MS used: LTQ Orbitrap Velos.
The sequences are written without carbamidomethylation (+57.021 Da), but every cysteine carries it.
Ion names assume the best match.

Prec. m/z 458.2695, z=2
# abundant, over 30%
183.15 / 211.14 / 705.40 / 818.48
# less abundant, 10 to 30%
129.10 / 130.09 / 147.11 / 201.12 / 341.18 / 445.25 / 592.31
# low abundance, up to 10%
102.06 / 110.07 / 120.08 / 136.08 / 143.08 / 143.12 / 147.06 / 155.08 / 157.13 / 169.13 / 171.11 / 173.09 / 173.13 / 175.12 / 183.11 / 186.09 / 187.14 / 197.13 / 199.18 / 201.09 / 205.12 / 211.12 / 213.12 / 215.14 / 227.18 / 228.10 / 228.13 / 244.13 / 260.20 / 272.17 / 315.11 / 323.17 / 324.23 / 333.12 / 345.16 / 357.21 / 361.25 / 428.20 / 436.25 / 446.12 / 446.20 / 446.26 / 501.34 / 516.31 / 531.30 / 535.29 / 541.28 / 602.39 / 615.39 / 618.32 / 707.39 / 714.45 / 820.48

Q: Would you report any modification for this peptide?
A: Yes - oxidation on M5.

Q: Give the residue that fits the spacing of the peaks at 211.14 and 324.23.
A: The gap amounts to 113.09; the matching residue is leucine or isoleucine (L/I) at residue mass 113.08.

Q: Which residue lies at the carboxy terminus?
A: Lysine, symbol K.

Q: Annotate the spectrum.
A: 147.11 y1 +K | 260.20 y2 +L | 535.29 y4 +M[Oxidation]Q | 592.31 y5 +G | 705.40 y6 +L | 818.48 y7 +I | 211.14 b2 +PI | 324.23 b3 +L | 129.10 y1-H2O | 130.09 y1-NH3 | 183.15 a2 | 143.12 internal LG-CO | 171.11 internal LG | 199.18 internal IL-CO | 227.18 internal IL | 333.12 internal GM[Oxidation]Q | 446.20 internal LGM[Oxidation]Q

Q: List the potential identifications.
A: PILGM[Oxidation]QLK
Probability: 99%

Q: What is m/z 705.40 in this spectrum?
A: Ion: y6. m/z: 705.40. Corresponds to the last 6 residues (LGMQLK), charge 1+.

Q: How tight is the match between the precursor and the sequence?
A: The calculated m/z equals 458.2702; accordingly, the error equals -1.6 ppm.